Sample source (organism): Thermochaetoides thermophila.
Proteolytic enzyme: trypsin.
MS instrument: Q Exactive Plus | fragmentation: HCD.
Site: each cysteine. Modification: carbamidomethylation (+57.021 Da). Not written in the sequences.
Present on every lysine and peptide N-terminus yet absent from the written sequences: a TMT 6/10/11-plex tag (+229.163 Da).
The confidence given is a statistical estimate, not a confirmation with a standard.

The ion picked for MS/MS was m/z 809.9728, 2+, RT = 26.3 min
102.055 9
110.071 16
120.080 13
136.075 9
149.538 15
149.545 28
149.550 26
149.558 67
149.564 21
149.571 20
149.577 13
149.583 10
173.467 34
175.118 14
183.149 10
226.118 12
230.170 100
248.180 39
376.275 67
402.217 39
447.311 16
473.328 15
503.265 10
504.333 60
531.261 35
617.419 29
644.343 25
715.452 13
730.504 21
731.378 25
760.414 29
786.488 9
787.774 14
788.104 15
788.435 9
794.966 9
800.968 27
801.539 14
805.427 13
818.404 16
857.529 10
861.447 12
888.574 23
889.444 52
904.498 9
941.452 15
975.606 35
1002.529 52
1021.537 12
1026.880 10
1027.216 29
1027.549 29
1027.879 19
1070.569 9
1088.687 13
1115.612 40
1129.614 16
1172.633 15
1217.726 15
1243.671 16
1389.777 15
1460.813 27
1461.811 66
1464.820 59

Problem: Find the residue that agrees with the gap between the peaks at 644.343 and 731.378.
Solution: The residue matching the gap of 87.035 is serine (S), residue mass 87.032.

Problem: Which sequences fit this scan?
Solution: GDELSSALLGAK (0.99)

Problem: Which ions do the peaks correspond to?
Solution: 230.170 = cleaved tag, 376.275 = y1, 504.333 = y3, 1002.529 = b8, 889.444 = b7, 1115.612 = b9, 402.217 = b2, 975.606 = y8, 531.261 = b3, 617.419 = y4, 800.968 = p-H2O²⁺, 644.343 = b4, 731.378 = b5, 888.574 = y7, 730.504 = y5, 818.404 = b6, 447.311 = y2, 1243.671 = b11, 1172.633 = b10, 1217.726 = y10, 801.539 = y6, 1088.687 = y9, 861.447 = a7, 503.265 = a3, 102.055 = immonium E